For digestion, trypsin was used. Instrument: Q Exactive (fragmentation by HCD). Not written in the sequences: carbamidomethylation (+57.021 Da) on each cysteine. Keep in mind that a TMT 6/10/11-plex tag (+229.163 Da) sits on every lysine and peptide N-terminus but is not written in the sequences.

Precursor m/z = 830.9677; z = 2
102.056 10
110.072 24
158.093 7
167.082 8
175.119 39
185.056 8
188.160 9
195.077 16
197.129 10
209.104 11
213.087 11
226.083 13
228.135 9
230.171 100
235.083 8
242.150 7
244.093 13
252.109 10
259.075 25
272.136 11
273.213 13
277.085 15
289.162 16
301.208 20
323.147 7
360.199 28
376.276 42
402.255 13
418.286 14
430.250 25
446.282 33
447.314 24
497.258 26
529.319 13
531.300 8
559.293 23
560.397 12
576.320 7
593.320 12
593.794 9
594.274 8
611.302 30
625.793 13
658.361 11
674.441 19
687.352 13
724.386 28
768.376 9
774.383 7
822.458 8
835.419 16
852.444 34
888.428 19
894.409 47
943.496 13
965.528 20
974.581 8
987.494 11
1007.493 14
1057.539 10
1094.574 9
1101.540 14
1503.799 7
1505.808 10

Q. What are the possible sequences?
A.
1. AEEQSNVNLAK: 0.99

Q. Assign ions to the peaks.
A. imm(E) at 102.06; whole tag at 230.17; a(1) at 273.21; b(1) at 301.21; y(1) at 376.28; a(2) at 402.26; b(2) at 430.25; y(2) at 447.31; a(3) at 531.30; b(3) at 559.29; y(3) at 560.40; y(4) at 674.44; b(4) at 687.35; b(5) at 774.38; prec-NH3^2 at 822.46; b(6) at 888.43; y(7) at 974.58; b(7) at 987.49; b(8) at 1101.54

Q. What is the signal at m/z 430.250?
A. The identity of the m/z 430.250 peak is b(2): the first 2 residues (AE), charge 1+.